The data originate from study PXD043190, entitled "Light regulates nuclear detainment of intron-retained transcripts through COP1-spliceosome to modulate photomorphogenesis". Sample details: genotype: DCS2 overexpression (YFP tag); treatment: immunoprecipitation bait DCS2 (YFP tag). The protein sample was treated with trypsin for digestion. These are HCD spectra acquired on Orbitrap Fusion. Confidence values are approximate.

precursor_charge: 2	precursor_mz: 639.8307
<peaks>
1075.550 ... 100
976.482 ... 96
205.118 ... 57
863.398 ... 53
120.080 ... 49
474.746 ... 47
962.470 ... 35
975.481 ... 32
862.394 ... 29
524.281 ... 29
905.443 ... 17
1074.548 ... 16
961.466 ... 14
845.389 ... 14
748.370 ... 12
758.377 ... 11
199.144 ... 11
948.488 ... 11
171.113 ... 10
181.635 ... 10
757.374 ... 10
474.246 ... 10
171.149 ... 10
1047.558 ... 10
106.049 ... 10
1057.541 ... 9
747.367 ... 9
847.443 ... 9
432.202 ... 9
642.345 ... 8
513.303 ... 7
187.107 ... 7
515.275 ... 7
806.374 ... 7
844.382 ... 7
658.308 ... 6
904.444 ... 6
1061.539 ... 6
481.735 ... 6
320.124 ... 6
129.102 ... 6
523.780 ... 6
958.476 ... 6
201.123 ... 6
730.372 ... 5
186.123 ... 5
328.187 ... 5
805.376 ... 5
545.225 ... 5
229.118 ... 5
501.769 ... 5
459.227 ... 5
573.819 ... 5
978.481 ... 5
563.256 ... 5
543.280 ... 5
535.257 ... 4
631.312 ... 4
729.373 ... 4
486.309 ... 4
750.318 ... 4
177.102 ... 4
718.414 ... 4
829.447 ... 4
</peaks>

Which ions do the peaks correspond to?
y1+ +S: 106.049
y2+ +V: 205.118
b2+ +LG: 171.113
b7+: 747.367
b8+ +D: 862.394
b9+ +I: 975.481
b10+ +V: 1074.548
y2-H2O+: 187.107
b8-H2O+: 844.382
p-NH3++: 631.312
internal GFD: 320.124
internal DIV: 328.187
immonium F: 120.080

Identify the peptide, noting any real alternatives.
LGFDEGKDIVVS (0.99)

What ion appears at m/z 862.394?
The ion b8+ accounts for m/z 862.394: the first 8 residues (LGFDEGKD), charge 1+.

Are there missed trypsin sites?
1, C-terminal to K7.